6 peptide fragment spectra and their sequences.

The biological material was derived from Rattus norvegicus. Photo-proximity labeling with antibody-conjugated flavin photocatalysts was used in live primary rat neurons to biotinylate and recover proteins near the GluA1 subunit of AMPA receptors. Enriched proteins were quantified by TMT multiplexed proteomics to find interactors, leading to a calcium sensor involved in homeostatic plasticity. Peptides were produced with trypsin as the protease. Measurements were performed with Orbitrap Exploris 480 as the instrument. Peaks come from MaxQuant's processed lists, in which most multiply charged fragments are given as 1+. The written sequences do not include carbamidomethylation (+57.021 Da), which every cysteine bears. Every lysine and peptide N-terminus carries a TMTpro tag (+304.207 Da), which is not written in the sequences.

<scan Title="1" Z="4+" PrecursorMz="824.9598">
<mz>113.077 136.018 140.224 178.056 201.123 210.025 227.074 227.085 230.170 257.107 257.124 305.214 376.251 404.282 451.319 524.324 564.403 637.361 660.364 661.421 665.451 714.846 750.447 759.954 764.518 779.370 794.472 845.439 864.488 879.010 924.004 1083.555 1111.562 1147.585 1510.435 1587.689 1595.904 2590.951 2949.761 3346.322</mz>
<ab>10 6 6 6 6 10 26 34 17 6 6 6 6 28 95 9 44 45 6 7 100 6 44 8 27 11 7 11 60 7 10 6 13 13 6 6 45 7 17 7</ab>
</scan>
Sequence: AFNINPSDKYSGTCGAQLVTLK (0.90)
Calculated monoisotopic mass: 3295.8056 Da; Taxon: Rattus norvegicus; Stretches of unproven order: F2-N3, P6-K9, Y10-L18
Marked peaks: 665.451: y3; 451.319: y1; 864.488: b5; 637.361: b3; 1595.904: b9; 564.403: y2; 750.447: b4; 764.518: y4; 257.124: int(GAQ); 305.214: tag ion; 376.251: b1; 201.123: int(VT)

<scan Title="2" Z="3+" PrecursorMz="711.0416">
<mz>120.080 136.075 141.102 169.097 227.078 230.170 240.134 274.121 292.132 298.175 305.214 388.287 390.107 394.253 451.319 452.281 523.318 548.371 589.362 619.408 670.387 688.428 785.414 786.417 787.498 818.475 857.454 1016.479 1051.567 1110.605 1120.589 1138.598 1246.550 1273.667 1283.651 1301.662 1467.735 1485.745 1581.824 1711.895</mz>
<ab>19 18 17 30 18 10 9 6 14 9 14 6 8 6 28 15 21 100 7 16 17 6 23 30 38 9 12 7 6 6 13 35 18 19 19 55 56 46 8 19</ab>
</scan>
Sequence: FAFDACNDVPAAPK (0.99)
Calculated monoisotopic mass: 2130.1065 Da; Stretches of unproven order: A5-C6, N7-V9, P10-A11
Marked peaks: 548.371: y2; 787.498: y5; 451.319: y1; 785.414: b4; 523.318: b2; 120.080: immonium F; 670.387: b3; 619.408: y3; 452.281: b1; 305.214: tag ion; 240.134: int(PAA); 390.107: int(CND); 1016.479: b6; 394.253: y5^2+

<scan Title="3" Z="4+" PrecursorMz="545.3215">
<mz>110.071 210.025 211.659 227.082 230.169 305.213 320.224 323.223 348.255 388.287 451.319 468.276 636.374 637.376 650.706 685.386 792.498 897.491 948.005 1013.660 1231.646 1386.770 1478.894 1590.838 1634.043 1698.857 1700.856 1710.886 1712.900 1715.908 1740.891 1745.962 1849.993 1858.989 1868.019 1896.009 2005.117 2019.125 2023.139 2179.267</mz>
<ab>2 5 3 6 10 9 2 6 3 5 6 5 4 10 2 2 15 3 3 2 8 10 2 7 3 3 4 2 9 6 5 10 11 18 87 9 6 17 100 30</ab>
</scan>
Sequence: YLKEEDANRK (0.90)
Calculated monoisotopic mass: 2177.2626 Da; Taxon: Rattus norvegicus; Stretches of unproven order: L2-K3, A7-R9
Marked peaks: 792.498: y4; 1386.770: b6; 305.213: tag ion; 451.319: y1; 468.276: b1; 636.374: b5^2+; 1013.660: b3

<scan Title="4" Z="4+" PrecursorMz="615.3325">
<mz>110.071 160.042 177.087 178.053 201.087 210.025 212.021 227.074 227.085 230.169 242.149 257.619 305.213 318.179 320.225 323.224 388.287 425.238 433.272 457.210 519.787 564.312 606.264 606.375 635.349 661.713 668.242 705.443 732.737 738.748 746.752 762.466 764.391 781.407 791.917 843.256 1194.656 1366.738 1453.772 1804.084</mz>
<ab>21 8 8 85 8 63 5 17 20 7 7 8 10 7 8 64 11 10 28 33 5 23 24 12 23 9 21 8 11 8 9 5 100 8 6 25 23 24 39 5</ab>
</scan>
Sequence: QMAEIQSTAGVKPSCSR (0.99)
Calculated monoisotopic mass: 2457.2965 Da; Stretches of unproven order: I5-Q6, T8-A9, G10-V11, P13-R17
Marked peaks: 764.391: b4; 1453.772: y11; 433.272: b1; 606.264: y5; 1366.738: y10; 1194.656: y8; 635.349: b3; 564.312: b2; 305.213: tag ion; 519.787: y6^2+

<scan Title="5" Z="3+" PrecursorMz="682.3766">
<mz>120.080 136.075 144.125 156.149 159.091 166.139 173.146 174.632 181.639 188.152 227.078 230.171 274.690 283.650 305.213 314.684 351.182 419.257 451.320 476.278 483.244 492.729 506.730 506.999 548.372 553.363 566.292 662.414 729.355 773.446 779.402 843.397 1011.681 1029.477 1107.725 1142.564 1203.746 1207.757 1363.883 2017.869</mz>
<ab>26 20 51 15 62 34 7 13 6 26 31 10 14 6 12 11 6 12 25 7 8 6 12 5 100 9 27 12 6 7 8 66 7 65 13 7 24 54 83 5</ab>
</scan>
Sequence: NM(ox)YNWLLQNPK (0.99)
Calculated monoisotopic mass: 2044.1061 Da; Taxon: Rattus norvegicus; Stretches of unproven order: L7-Q8
Marked peaks: 548.372: y2; 843.397: b4; 1029.477: b5; 159.091: immonium W; 566.292: b2; 451.320: y1; 136.075: immonium Y; 274.690: y2^2+; 419.257: b1; 305.213: tag ion; 662.414: y3; 779.402: b4-64; 1142.564: b6; 773.446: y4-17; 729.355: b3

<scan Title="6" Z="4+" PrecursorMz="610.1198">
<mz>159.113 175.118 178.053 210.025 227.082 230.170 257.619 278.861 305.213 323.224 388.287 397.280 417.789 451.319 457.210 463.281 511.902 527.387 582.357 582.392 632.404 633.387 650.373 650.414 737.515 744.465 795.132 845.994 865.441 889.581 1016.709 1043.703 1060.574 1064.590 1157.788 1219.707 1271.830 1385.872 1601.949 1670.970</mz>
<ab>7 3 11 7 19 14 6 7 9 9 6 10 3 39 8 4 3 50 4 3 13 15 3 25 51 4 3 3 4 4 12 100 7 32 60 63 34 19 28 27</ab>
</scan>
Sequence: KPPLLNNTDSVQAK (0.99)
Calculated monoisotopic mass: 2436.4522 Da; Taxon: Rattus norvegicus; Stretches of unproven order: P3-L5, T8-D9, S10-V11, Q12-A13
Marked peaks: 1157.788: b5; 737.515: b1; 451.319: y1; 1271.830: b6; 1601.949: b9; 1670.970: b10-18; 650.414: y3; 1385.872: b7; 633.387: y3-17; 632.404: y3-18; 305.213: tag ion; 417.789: b2^2+